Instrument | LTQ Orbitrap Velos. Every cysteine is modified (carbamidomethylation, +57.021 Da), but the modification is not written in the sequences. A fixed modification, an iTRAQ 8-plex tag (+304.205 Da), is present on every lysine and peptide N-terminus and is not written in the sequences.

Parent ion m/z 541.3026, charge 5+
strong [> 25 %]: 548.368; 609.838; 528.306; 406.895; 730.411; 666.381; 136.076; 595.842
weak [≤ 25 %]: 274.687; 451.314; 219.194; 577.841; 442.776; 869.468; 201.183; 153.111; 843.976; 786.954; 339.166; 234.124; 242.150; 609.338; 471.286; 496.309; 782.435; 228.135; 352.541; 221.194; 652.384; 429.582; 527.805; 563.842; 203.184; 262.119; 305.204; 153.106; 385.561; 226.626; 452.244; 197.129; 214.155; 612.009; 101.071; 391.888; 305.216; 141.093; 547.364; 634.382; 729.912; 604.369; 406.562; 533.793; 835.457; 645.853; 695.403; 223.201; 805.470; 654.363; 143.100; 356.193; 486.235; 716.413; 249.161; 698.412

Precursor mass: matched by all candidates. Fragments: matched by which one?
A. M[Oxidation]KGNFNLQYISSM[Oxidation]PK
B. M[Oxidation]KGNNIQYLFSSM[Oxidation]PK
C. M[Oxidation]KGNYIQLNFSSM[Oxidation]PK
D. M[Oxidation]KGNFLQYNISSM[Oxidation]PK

C, i.e. M[Oxidation]KGNYIQLNFSSM[Oxidation]PK.

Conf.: 0.99
What each peak is: y1 451.314, y2 548.368, y2^2+ 274.687, y3 695.403, y4 782.435, y5 869.468, b1 452.244, b2^2+ 442.776, b3^2+ 471.286, b4^2+ 528.306, b5^2+ 609.838, b6^2+ 666.381, b7^2+ 730.411, b8^2+ 786.954, b9^2+ 843.976, y5-CH4SO 805.470, b9-NH3^2+ 835.457, int(IQ-CO) 214.155, int(LN) 228.135, int(NF-CO) 234.124, int(IQ) 242.150, int(NF) 262.119, int(QLN) 356.193, int(KGN) 604.369, Q immonium 101.071, Y immonium 136.076, cleaved tag 305.216